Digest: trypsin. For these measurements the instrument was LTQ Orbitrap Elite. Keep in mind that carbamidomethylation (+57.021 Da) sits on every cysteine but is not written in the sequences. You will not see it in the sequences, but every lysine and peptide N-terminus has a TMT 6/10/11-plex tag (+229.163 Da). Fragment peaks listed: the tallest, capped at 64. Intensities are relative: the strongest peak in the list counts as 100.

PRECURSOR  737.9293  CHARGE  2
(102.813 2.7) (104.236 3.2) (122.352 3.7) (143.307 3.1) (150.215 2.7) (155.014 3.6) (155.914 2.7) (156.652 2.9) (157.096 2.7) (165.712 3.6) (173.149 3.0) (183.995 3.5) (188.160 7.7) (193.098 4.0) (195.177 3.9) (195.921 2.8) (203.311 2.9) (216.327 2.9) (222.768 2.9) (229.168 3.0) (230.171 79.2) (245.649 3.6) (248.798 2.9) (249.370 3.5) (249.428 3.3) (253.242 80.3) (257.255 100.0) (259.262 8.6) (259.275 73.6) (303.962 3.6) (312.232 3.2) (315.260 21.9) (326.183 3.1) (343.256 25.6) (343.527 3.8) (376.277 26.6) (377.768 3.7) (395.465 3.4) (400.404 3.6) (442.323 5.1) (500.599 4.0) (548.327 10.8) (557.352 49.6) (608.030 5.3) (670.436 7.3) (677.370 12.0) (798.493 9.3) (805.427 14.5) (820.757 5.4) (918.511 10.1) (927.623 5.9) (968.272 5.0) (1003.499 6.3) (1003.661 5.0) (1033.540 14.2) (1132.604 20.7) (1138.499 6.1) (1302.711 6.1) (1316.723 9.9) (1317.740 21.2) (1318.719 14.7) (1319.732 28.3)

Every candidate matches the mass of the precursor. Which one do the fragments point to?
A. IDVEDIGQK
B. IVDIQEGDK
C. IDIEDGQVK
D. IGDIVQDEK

Answer: B, IVDIQEGDK. Matches among the b and y ions: 5 for A, 12 for B, 3 for C and 3 for D.

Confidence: 0.99
Peak identities: 376.277 -> y1, 548.327 -> y3, 677.370 -> y4, 805.427 -> y5, 918.511 -> y6, 1033.540 -> y7, 1132.604 -> y8, 343.256 -> b1, 442.323 -> b2, 557.352 -> b3, 670.436 -> b4, 798.493 -> b5, 315.260 -> a1, 230.171 -> whole tag